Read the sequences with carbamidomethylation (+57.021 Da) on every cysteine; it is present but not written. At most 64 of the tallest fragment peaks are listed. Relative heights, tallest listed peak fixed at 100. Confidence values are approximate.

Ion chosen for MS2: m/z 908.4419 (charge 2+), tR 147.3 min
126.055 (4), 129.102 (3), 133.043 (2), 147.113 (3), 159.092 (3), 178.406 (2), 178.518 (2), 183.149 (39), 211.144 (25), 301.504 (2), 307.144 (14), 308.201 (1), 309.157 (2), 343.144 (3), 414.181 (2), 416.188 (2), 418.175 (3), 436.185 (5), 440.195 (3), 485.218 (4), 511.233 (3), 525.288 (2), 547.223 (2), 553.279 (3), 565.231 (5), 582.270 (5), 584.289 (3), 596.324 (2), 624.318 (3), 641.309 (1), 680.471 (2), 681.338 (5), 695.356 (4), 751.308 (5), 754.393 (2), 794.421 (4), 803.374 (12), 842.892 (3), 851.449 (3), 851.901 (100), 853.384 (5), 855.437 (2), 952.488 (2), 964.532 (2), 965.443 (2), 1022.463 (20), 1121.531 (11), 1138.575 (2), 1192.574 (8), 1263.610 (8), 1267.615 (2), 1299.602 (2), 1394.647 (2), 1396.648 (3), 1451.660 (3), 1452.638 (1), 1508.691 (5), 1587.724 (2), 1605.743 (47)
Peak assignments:
  129.102 y1-H2O
  133.043 imm(C(cam))
  147.113 y1
  159.092 imm(W)
  183.149 a2
  211.144 b2
  307.144 y2
  308.201 b3
  309.157 int. PPGG
  343.144 int. PGGM
  414.181 int. PGGMA
  418.175 y3-H2O
  436.185 y3
  440.195 int. PPGGM
  485.218 int. PGGMAA
  511.233 int. PPGGMA
  525.288 a6
  547.223 y4-H2O
  553.279 b6
  565.231 y4
  596.324 a7
  624.318 b7
  695.356 b8
  751.308 y5
  794.421 b9
  803.374 y15^2
  842.892 y16-H2O^2
  851.449 b10
  851.901 y16^2
  964.532 b11
  965.443 y7
  1022.463 y8
  1121.531 y9
  1192.574 y10
  1263.610 y11
  1394.647 y12
  1451.660 y13
  1508.691 y14
  1587.724 y15-H2O
  1605.743 y15
Candidate: LPPGGMAAVGLTWEECK, 0.99
Modified residues: only the fixed ones
Bond coverage: 16 of 16
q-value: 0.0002
Measured neutral mass: 1814.869 Da
Residues the ladder does not order: none

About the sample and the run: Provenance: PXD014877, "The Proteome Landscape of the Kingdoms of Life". Sample conditions: organism: Gallus gallus; fraction: high-pH fraction 7. Proteolysis: trypsin. MS instrument: Q Exactive | fragmentation: HCD.